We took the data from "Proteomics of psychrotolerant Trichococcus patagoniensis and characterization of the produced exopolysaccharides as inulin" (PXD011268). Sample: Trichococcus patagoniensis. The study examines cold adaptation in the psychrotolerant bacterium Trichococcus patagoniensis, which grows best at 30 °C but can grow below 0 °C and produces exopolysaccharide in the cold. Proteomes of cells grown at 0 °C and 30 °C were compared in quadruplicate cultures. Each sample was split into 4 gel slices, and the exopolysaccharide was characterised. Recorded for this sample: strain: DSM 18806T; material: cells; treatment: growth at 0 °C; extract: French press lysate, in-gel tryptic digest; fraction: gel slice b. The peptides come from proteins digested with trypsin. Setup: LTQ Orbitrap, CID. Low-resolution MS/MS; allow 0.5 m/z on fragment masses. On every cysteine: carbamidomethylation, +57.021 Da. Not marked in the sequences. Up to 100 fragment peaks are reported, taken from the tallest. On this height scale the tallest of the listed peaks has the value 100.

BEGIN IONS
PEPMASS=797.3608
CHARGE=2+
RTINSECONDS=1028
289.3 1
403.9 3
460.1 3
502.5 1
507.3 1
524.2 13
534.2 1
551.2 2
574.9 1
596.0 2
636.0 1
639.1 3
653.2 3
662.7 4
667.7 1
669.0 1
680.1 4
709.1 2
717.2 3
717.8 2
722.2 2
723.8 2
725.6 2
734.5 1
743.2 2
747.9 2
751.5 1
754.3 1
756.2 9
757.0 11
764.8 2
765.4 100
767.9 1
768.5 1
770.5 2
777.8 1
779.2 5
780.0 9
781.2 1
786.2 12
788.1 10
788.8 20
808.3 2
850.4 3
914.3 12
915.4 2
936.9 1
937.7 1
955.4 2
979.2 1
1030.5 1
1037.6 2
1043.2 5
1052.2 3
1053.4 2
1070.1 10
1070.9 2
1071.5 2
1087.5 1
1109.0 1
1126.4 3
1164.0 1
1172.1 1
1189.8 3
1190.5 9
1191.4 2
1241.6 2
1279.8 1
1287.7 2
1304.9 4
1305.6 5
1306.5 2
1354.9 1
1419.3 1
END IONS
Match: CKDFEKFDTM[Oxidation]TR
Confidence: very strong
Molecular formula: C67H104N18O23S2
Theoretical neutral mass: 1592.6963 Da
Error: +6.7 ppm
Cleavages seen: 8 of 11
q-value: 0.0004
From protein: DEAD-box ATP-dependent RNA helicase CshA (cshA, A0A2T5IF61)
Neutral mass: 1592.707 Da
Residues whose order the peaks leave open: T9-R12
Fragment assignments: 524.2: y4, 639.1: y5, 786.2: y6, 914.3: y7, 1043.2: y8, 1190.5: y9, 1305.6: y10, 653.2: y10²⁺, 717.2: y11²⁺, 403.9: b3, 680.1: b5, 955.4: b7, 1070.1: b8, 1052.2: b8-H2O, 1053.4: b8-NH3, 788.1: precursor-H2O²⁺, 915.4: y7 M+1, 1191.4: y9 M+1, 1306.5: y10 M+1